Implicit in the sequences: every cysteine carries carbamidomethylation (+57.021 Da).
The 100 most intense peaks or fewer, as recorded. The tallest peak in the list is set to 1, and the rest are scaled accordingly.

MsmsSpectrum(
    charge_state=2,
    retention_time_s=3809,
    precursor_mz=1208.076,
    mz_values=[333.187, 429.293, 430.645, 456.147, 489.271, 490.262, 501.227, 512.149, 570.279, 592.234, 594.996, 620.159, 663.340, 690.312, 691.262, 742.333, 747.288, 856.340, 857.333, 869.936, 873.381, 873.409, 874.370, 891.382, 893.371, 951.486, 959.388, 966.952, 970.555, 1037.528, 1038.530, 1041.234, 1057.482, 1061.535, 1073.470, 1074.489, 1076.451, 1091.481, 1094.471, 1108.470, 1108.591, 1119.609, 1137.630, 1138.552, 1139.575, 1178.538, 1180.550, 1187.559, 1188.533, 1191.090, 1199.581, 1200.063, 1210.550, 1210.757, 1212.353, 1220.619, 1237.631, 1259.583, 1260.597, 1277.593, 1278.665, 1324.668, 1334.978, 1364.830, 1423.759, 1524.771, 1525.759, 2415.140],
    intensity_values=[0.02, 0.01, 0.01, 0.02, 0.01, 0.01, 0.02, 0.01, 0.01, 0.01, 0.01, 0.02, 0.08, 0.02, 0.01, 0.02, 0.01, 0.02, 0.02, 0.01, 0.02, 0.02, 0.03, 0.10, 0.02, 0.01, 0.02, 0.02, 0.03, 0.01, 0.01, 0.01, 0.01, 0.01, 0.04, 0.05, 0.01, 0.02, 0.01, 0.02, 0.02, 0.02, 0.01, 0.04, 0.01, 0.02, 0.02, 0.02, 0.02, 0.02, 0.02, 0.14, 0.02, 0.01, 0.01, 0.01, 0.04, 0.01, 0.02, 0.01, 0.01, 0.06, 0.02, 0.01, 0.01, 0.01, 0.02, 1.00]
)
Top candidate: MSGDLSSNVTVSVTSSSISSGVASR
How sure: probable, 90%
PTMs: none | Formula: C96H167N29O41S | Explained intensity: 27% | Bonds covered: 9 of 24 | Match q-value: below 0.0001 | Protein match: Keratin 2 (KRT2, G3MZ71) | Species: Bos taurus
Fragment ions:
333.187: y3
489.271: y5
663.340: y7
1037.528: y11
1138.552: y12
1237.631: y13
1324.668: y14
1423.759: y15
1524.771: y16
891.382: b9
1091.481: b11
1178.538: b12
1277.593: b13
1220.619: y13-NH3
1061.535: y22-H2O^2
873.381: b9-H2O
874.370: b9-NH3
1073.470: b11-H2O
1074.489: b11-NH3
1259.583: b13-H2O
1260.597: b13-NH3
1199.581: p-NH3^2
1038.530: y11 isotope

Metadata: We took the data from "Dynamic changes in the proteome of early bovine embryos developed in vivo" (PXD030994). Organism: Bos taurus. Experimental condition: strain: Holstein (donor dams); material: pooled embryos; setting: developed in vivo; time: blastocyst. The protease here was trypsin. Acquisition instrument: timsTOF Pro.